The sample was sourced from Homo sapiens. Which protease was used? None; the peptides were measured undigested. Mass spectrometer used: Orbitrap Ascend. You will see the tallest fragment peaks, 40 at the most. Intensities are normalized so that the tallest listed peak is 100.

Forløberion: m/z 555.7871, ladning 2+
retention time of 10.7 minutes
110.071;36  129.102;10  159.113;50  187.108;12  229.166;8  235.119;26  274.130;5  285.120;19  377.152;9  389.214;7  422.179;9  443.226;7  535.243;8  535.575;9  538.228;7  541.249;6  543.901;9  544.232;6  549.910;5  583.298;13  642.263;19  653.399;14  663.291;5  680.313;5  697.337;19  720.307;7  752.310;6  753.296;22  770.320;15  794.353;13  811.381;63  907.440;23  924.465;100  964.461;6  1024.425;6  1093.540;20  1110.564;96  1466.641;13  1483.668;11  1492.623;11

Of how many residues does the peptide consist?
It has 10 residues.

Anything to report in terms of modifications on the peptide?
No, none to report.

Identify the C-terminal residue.
Lysine (K)

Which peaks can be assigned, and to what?
y3 +NQK: 389.214
y5 +GH: 583.298
y6 +N: 697.337
y7 +N: 811.381
y8 +I: 924.465
b2 +SV: 187.108
b9: 964.461
y1-H2O: 129.102
y6-NH3: 680.313
y7-NH3: 794.353
y8-NH3: 907.440
a2: 159.113
precursor: 1110.564
imm(H): 110.071

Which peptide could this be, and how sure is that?
1. SVINNGHNQK, almost certain

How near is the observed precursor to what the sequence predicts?
The mass error is +1.7 ppm, as the calculated m/z is 555.7862.

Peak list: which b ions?
b2 and b9.

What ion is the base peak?
Assignment for m/z 924.465: y8, i.e. the last 8 residues (INNGHNQK), charge 1+.

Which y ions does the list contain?
y3, y5, y6, y7 and y8.